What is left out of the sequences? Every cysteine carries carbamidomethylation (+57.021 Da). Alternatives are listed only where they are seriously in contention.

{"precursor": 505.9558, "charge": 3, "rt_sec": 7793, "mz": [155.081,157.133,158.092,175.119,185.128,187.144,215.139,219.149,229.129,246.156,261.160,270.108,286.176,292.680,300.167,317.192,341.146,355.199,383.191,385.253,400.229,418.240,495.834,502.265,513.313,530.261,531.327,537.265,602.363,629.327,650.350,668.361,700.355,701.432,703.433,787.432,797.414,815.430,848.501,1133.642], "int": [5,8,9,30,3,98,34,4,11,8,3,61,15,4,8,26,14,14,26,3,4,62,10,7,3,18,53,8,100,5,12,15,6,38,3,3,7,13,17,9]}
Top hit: TIAPGDLFVALTAAR - confident, 99%
Modified residues: none | Precursor mass error: -0.1 ppm | Share of listed intensity explained: 93% | Backbone bonds with an ion: 10 of 14 | Protein: UDP-N-acetylmuramoyl-tripeptide--D-alanyl-D-alanine ligase (murF, Q5LU75) | Position in protein: 32-46 | Neutral mass: 1514.846 Da | Order not fixed by the main ion series: T1-I2, P4-L7
Fragment assignments: y_1 +R (175.119); y_2 +A (246.156); y_3 +A (317.192); y_4 +T (418.240); y_5 +L (531.327); y_6 +A (602.363); y_7 +V (701.432); y_8 +F (848.501); b_2 +TI (215.139); b_3 +A (286.176); b_7 (668.361); b_8 +F (815.430); y_1-NH3 (158.092); y_2-NH3 (229.129); y_3-NH3 (300.167); y_4-H2O (400.229); y_5-H2O (513.313); y_6-H2O++ (292.680); b_6-H2O (537.265); b_7-H2O (650.350); b_8-H2O (797.414); a_2 (187.144); a_8 (787.432); int(PG) (155.081); int(IA-CO) (157.133); int(IA) (185.128); int(LF) (261.160); int(PGD) (270.108); int(APGD) (341.146); int(PGDL) (383.191); int(PGDLF) (530.261); int(PGDLFV) (629.327)

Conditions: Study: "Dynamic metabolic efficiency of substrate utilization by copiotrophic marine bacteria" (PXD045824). Species in the dataset: Alteromonas macleodii and Ruegeria pomeroyi DSS-3. For digestion, trypsin was used. Measurements were performed with Orbitrap Fusion as the instrument.